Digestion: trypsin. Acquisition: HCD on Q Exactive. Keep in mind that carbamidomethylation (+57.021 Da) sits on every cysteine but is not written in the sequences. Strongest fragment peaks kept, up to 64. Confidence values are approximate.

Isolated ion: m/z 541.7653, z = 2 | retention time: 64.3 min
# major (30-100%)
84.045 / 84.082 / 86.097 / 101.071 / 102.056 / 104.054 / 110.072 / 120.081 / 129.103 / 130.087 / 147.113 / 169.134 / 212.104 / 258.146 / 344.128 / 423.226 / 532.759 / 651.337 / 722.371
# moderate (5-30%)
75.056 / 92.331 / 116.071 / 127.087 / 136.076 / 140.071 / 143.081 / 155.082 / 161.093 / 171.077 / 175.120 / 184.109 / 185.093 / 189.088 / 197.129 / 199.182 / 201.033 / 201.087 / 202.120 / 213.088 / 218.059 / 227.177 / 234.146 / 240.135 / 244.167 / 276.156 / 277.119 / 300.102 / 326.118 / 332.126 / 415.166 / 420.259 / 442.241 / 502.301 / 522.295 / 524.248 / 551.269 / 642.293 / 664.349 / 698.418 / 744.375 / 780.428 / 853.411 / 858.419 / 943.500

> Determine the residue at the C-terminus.
Lysine, written K.

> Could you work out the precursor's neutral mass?
1081.516 Da, the result of (m/z minus 1.00728) times 2.

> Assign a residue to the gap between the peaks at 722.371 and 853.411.
Observed difference: 131.040. Matching residue: methionine (M). Residue mass: 131.040.

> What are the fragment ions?
* 84.045 = imm. E-H2O
* 84.082 = imm. K-NH3
* 101.071 = a1
* 102.056 = imm. E
* 104.054 = imm. M
* 120.081 = imm. F
* 129.103 = y1-H2O
* 130.087 = y1-NH3
* 147.113 = y1
* 201.087 = int(AE)
* 202.120 = a2
* 212.104 = b2-H2O
* 213.088 = b2-NH3
* 258.146 = y2-H2O
* 276.156 = y2
* 277.119 = int(FE)
* 332.126 = int(MAE)
* 344.128 = b3-NH3
* 415.166 = b4-NH3
* 423.226 = y3
* 522.295 = y4
* 532.759 = precursor-H2O^2
* 642.293 = b6-H2O
* 651.337 = y5
* 722.371 = y6
* 853.411 = y7

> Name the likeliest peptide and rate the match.
QTMAEVFEK - almost certain